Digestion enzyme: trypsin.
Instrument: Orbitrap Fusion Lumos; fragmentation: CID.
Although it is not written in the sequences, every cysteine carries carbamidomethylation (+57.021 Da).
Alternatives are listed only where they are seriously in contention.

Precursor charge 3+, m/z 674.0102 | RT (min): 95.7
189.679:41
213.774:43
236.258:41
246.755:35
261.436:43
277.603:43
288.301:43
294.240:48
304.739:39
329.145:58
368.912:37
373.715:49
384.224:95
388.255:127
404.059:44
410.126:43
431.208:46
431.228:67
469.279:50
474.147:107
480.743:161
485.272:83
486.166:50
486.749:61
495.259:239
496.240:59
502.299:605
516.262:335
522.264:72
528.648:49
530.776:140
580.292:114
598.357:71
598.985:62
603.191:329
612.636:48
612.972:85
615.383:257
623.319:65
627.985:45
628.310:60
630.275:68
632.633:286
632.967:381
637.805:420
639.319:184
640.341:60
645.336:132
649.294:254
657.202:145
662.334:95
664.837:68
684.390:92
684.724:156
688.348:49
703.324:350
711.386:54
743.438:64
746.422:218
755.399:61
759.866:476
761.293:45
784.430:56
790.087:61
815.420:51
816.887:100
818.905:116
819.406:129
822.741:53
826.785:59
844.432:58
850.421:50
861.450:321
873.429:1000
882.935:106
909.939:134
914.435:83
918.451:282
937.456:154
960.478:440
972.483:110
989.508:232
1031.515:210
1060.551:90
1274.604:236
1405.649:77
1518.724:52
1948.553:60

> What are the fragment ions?
388.255 -> y3 +IQK, 502.299 -> y4 +N, 615.383 -> y5 +L, 746.422 -> y6 +M, 373.715 -> y6++, 861.450 -> y7 +D, 431.228 -> y7++, 989.508 -> y8 +Q, 495.259 -> y8++, 1060.551 -> y9 +A, 530.776 -> y9++, 688.348 -> y12++ +TDV, 818.905 -> y15++ +GGF, 882.935 -> y16++ +Q, 918.451 -> y17++ +A, 612.636 -> y17+++, 384.224 -> b4, 645.336 -> b7 +GGF, 960.478 -> b10 +TDV, 1031.515 -> b11 +A, 1274.604 -> b13 +QD, 1405.649 -> b14 +M, 1518.724 -> b15 +L, 485.272 -> y4-NH3, 598.357 -> y5-NH3, 844.432 -> y7-NH3, 972.483 -> y8-NH3, 486.749 -> y8-NH3++, 522.264 -> y9-NH3++, 909.939 -> y17-NH3++, 628.310 -> b7-NH3, 469.279 -> int LNIQ, 612.972 -> y17+++ 13C, 819.406 -> y15++ 13C

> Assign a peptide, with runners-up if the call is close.
1) ALAQGGFTDVAQDMLNIQK	confident